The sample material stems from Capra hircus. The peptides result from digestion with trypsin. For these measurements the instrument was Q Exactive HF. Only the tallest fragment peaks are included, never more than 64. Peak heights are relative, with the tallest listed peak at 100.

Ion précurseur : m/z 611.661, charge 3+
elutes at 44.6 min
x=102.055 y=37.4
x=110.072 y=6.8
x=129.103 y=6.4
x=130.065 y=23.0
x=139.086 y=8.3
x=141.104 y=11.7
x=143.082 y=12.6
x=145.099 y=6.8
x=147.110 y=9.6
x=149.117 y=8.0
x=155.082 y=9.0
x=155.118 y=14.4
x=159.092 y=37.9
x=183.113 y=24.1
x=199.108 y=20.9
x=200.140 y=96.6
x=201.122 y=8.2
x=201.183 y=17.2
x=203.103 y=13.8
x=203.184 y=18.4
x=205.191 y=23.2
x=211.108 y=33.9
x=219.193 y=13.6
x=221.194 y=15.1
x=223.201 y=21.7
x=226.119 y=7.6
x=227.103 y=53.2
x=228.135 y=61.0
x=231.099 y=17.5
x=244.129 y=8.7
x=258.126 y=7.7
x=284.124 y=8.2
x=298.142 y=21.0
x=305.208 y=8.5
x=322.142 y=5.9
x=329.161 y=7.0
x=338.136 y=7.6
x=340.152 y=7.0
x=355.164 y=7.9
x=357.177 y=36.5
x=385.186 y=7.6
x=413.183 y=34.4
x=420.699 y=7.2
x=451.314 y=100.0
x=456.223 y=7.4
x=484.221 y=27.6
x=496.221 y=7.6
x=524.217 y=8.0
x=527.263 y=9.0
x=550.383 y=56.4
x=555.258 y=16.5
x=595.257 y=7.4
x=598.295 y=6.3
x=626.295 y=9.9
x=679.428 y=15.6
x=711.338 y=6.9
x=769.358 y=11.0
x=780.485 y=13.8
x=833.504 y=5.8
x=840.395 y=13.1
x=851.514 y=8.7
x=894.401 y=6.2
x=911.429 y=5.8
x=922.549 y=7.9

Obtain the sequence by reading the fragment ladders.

For the precursor at m/z 611.661 in charge state 3+, the neutral mass is 1831.961 Da.

y ladder from the C-terminus, baseline water + proton = 19.018:
y1 451.314: +432.296 = K(+304.21)
y2 550.383: +99.069 = V
y3 679.428: +129.045 = E
y4 780.485: +101.057 = T
y5 851.514: +71.029 = A
y6 922.549: +71.035 = A
Last y ion to whole peptide (MH+): 910.42 = residues not identified by this step

Series: b; read from: N-terminus; start: a proton (1.007):
b2 228.135: +227.128 = a gap, perhaps A + R, or L/I + N, or Q + V
b3 357.177: +129.042 = E
b(n) 769.358: +412.181 = residues not identified by this step
b(n) 840.395: +71.037 = A
b(n) 911.429: +71.034 = A

Partial sequence: {227.128}E{412.181}AAAATEVK[+304.2054].

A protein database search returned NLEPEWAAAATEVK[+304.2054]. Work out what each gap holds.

NL weighs 227.127, for the gap of 227.128.
PEW weighs 412.175, for the gap of 412.181.
Whole peptide: calculated 1831.962 Da, measured 1831.961.

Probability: 99%
Marked peaks:
| m/z | ion |
|---|---|
| 451.314 | y1 |
| 200.140 | a2 |
| 228.135 | b2 |
| 550.383 | y2 |
| 227.103 | int. EP |
| 159.092 | Imm-W |
| 102.055 | Imm-E |
| 357.177 | b3 |
| 413.183 | int. PEW |
| 211.108 | b2-NH3 |
| 484.221 | int. PEWA |
| 199.108 | int. EP-CO |
| 231.099 | int. TE |
| 555.258 | int. PEWAA |
| 679.428 | y3 |
| 780.485 | y4 |
| 203.103 | int. TE-CO |
| 840.395 | b7 |
| 143.082 | int. AA |
| 769.358 | b6 |
| 626.295 | int. PEWAAA |
| 244.129 | int. AAT |
| 851.514 | y5 |
| 922.549 | y6 |
| 258.126 | int. WA |
| 226.119 | int. AAT-H2O |
| 340.152 | b3-NH3 |
| 329.161 | int. WAA |
| 894.401 | b8-NH3 |
| 833.504 | y5-H2O |
| 911.429 | b8 |